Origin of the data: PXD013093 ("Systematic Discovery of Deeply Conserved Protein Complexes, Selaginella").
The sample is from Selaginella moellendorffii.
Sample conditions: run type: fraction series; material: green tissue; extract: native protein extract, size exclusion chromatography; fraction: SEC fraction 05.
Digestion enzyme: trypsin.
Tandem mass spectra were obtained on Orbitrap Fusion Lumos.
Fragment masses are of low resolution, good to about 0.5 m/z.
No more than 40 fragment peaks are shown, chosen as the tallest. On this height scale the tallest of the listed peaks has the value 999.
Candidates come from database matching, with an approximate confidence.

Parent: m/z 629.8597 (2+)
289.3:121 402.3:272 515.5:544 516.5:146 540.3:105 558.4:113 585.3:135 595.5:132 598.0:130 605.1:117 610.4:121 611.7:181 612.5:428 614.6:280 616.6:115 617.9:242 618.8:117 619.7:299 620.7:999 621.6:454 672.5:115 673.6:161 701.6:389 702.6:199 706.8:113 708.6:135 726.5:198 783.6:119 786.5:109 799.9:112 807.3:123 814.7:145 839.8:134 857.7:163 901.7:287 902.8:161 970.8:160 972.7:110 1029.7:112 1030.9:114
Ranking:
  AGSAASLSVLLNR 99%
PTMs: none
Elemental formula: C53H95N17O18
Calculated mass: 1257.7041 Da
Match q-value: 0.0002
Source protein: Uncharacterized protein (SELMODRAFT_233951, D8SG17)
Residues: 826-838
Interpreted peaks:
y2 +NR: 289.3
y3 +L: 402.3
y4 +L: 515.5
y5 +V: 614.6
y6 +S: 701.6
y7 +L: 814.7
y8 +S: 901.7
y9 +A: 972.7
b7: 558.4
b10 +SVL: 857.7
b11 +L: 970.8
b7-H2O: 540.3
b9-H2O: 726.5
precursor-H2O^2: 620.7
y4 13C: 516.5
y6 13C: 702.6
y8 13C: 902.8